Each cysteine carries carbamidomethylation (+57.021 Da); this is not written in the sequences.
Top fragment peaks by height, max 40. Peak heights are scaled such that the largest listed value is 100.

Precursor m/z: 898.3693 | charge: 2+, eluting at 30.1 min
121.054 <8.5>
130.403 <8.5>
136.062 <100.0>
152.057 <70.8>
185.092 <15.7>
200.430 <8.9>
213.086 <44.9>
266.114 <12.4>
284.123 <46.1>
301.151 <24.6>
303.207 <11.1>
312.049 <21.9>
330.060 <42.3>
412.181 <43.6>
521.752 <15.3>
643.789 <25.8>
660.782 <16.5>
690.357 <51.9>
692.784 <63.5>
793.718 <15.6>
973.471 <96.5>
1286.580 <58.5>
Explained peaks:
185.092  a2
213.086  b2
266.114  b3-H2O
284.123  b3
301.151  internal ATQ
412.181  b4
521.752  y11-H3PO4 2+
643.789  y13-H3PO4 2+
660.782  y13-CH4SO 2+
690.357  y7
692.784  y13 2+
973.471  y10
1286.580  y13-H3PO4
Suggested sequence: DPAQPM(ox)S(ph)PGEATQSGAR
Probability correct: 0.90
Molecular formula: C68H111N22O31PS | Mass error: -0.2 ppm | Intensity explained: 64% | Taxon: Homo sapiens | Stretches of unproven order: D1-P2, P5-S7, P8-E10, A11-R17

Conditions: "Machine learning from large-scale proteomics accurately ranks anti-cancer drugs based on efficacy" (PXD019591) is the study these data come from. The specimen is from Homo sapiens. Sample conditions: material: cancer cell line. The protease used was trypsin. Data were collected on Q Exactive Plus.